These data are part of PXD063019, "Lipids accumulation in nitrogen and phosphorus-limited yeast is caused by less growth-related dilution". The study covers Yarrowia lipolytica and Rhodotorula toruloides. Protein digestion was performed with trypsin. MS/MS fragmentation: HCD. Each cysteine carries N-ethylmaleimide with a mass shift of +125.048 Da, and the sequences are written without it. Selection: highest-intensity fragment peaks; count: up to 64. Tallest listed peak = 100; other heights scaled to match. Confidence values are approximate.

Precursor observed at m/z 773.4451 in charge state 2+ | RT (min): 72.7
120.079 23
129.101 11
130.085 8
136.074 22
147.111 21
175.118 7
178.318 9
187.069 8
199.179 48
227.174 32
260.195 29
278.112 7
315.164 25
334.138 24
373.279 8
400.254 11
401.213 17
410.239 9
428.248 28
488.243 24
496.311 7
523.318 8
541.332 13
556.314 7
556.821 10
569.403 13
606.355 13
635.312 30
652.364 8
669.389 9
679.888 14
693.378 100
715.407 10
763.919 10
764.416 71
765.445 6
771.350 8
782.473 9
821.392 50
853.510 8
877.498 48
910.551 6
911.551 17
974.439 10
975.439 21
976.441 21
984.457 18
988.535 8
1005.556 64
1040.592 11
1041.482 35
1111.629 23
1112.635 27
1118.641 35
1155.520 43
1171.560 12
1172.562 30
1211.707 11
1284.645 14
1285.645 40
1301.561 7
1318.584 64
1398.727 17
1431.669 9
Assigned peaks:
y1 175.118
y7 693.378
y8 764.416
y9 877.498
y10 1005.556
y11 1118.641
b3 315.164
b4 428.248
b5 541.332
b6 669.389
b7 782.473
b8 853.510
y10-NH3 988.535
b4-H2O 410.239
b5-H2O 523.318
b6-NH3 652.364
b7-NH3 765.445
a4 400.254
Interpretation: SLNLLQLAPGGHLGR [very high]
PTMs: none
Formula: C68H116N22O19
Matched intensity: 34%
Backbone bonds with an ion: 7 of 14
Observed mass: 1544.876 Da
Further peaks fit a co-eluting peptide: ILYNGYWFSPER (2+), giving b2 227.174, y3 401.213, y4 488.243, y5 635.312, y6 821.392, y7 984.457, y9 1155.520, y10 1318.584, y11 1431.669